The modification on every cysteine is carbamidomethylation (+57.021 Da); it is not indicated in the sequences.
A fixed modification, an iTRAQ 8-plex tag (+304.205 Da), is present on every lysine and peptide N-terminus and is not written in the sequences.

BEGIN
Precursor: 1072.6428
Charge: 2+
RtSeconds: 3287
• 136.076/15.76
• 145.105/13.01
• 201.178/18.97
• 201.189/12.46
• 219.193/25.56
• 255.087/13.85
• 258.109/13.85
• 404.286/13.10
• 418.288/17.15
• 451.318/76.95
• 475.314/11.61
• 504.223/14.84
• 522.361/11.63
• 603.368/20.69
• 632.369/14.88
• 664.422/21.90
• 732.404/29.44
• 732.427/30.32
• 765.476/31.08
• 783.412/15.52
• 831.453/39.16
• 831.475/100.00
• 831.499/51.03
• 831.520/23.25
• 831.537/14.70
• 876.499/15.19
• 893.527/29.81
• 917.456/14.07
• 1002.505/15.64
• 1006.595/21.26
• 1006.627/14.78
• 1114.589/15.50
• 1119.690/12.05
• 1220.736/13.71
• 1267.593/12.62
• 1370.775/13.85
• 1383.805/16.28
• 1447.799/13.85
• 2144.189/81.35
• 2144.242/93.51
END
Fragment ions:
831.50 b5
418.29 b1
1002.51 y10
632.37 y6
1370.78 y14
475.31 b2
Best match: IGLWGVVLPSADSTLVGR (90%)
PTMs: only the fixed ones
Calculated mass: 2143.2308 Da
Precursor mass error: +18.8 ppm
Matched intensity: 12%
Backbone bonds with an ion: 6 of 17
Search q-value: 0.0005
Source protein: Saccharopine dehydrogenase NADP binding domain-containing protein (Ahy_B10g105625, A0A444X8U6)
Protein's organism: Arachis hypogaea
Precursor neutral mass: 2143.271 Da

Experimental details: Sampled organism(s): Arachis hypogaea. Sample details: run type: fraction series; material: shell; extract: high-pH reversed-phase peptide fraction; itraq channels: mixed treatment conditions. Proteolytic enzyme: trypsin. The peptides were measured on TripleTOF 5600.